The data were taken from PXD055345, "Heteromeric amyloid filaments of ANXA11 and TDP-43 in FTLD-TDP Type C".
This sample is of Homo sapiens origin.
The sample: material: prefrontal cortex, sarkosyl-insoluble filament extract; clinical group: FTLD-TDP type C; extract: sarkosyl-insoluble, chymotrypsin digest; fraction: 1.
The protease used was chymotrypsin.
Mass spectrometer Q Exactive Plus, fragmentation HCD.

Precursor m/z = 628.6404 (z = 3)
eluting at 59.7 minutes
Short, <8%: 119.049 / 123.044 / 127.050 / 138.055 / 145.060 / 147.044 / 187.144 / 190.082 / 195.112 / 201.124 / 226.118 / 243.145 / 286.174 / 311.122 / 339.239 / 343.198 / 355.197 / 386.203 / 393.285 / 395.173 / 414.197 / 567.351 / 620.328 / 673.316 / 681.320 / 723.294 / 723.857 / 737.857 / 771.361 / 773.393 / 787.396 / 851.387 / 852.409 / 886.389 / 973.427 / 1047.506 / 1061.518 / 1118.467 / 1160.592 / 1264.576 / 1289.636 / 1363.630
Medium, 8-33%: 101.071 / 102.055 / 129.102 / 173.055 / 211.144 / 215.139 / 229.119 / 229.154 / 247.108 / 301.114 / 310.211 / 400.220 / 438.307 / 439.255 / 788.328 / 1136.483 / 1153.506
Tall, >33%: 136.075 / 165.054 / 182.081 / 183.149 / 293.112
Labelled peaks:
* 182.08 = y1 +Y
* 311.12 = y2 +E
* 620.33 = y5 +PIV
* 173.06 = b2 +GD
* 301.11 = b3 +Q
* 414.20 = b4 +I
* 771.36 = b7 +NKD
* 886.39 = b8 +D
* 973.43 = b9 +S
* 1136.48 = b10 +Y
* 1264.58 = b11 +K
* 681.32 = b12^2 +P
* 737.86 = b13^2 +I
* 787.40 = b14^2 +V
* 293.11 = y2-H2O
* 1118.47 = b10-H2O
* 145.06 = a2
* 386.20 = a4
* 183.15 = PI-CO internal
* 201.12 = VE-CO internal
* 211.14 = PI internal
* 229.12 = VE internal
* 243.15 = NK internal
* 310.21 = PIV internal
* 339.24 = KPI internal
* 438.31 = KPIV internal
* 439.26 = PIVE internal
* 101.07 = immonium Q
* 102.06 = immonium E
* 136.08 = immonium Y
Likeliest peptide: GDQINKDDSYKPIVEY (near certain, 99%)
Modifications: none; Formula: C83H126N20O30; Mass error: +2.4 ppm; Backbone bonds with an ion: 12 of 15; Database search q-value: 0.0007; Protein: Septin-11 (SEPTIN11, Q9NVA2); Protein positions: 105-120; Precursor neutral mass: 1882.899 Da; Residues whose order the peaks leave open: G1-D2, N5-D7